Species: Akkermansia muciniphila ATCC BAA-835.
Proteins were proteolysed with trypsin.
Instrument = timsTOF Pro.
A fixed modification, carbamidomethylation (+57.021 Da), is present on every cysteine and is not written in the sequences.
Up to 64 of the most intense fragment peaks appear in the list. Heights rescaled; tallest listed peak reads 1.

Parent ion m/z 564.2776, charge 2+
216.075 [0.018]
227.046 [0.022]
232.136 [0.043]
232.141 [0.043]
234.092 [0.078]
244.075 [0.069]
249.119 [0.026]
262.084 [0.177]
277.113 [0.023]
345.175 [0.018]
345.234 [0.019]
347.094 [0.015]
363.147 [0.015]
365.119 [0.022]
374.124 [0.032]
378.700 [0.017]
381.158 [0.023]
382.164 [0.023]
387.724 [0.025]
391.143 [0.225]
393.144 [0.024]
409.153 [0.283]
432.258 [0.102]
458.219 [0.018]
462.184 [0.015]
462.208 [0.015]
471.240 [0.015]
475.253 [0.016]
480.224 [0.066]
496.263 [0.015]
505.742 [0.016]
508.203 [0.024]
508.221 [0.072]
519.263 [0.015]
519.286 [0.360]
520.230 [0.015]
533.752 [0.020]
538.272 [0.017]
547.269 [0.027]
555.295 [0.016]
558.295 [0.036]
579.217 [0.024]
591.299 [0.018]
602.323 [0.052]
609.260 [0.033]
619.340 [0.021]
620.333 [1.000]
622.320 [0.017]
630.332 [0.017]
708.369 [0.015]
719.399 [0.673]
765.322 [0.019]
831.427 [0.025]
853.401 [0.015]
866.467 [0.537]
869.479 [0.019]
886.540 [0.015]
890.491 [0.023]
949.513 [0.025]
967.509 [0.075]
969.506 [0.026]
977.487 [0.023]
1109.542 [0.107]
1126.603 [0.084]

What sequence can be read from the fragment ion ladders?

With a charge of 2+, the precursor at m/z 564.2776 amounts to 1126.541 Da as a neutral molecule.

In the y series, reading runs from the C-terminus and begins at water plus a proton (19.018):
y2 232.141: +213.123 = perhaps G + R, or N + V (order unknown)
y4 432.258: +200.117 = perhaps L/I + S, or T + V (order unknown)
y5 519.286: +87.028 = S
y6 620.333: +101.047 = T
y7 719.399: +99.066 = V
y8 866.467: +147.068 = F
y9 967.509: +101.042 = T
From the final y ion to the full peptide (MH+): 160.04 = C(+57.02)

b ions: N-terminus first, starting mass one proton (1.007):
b2 262.084: +261.077 = perhaps C(+57.02) + T, or M(+15.99) + N (order unknown)
b3 409.153: +147.069 = F
b4 508.221: +99.068 = V
b5 609.260: +101.039 = T

Together the steps give CTFVTS{200.117}{213.123}, with each open stretch written as its mass.

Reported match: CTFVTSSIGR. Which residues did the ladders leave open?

- SI: calculated 200.116, observed 200.117
- GR: calculated 213.123, observed 213.123
Peptide mass: 1126.544 Da (calculated).

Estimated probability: 99%
Matched peaks: 232.141 [y2], 234.092 [a2], 244.075 [b2-H2O], 262.084 [b2], 345.175 [internal SSIG], 381.158 [a3], 391.143 [b3-H2O], 409.153 [b3], 432.258 [y4], 475.253 [y9-H2O^2], 480.224 [a4], 508.221 [b4], 519.286 [y5], 602.323 [y6-H2O], 609.260 [b5], 620.333 [y6], 719.399 [y7], 765.322 [b7-H2O], 866.467 [y8], 949.513 [y9-H2O], 967.509 [y9]